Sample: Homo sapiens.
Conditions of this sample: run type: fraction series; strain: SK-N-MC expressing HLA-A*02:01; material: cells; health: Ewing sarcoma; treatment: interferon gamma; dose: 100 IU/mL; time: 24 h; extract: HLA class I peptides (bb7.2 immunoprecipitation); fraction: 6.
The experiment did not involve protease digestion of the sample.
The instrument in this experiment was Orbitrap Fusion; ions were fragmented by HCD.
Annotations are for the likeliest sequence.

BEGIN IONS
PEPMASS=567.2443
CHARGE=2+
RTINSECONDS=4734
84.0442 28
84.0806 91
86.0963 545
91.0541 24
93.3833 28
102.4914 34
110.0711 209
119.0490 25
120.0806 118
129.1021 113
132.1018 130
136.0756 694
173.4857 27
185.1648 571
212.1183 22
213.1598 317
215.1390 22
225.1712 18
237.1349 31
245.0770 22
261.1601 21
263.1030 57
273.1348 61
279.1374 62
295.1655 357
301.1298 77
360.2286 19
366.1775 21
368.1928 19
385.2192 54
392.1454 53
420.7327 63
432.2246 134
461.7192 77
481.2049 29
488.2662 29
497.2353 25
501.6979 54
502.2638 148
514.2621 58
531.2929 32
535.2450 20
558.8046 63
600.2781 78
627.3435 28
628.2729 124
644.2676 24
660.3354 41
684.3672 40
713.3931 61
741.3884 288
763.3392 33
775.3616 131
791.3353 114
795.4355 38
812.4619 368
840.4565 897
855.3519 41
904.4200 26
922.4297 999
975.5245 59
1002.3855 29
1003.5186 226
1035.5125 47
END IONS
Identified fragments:
84.0442  Q-NH3 immonium
86.0963  L/I immonium
132.1018  y1
136.0756  Y immonium
215.1390  y2-CH4SO
279.1374  y2
535.2450  prec-CH4SO++
855.3519  b7
1002.3855  b8
Hits:
* YGYDDLQM[Oxidation]L, probability 75%
Likely co-fragmented peptide: VIFDEVHYL [z=2] - b2 213.1598, y2 295.1655, b3 360.2286, y3 432.2246, y4 531.2929, y5 660.3354, y6 775.3616, y7 922.4297, y8 1035.5125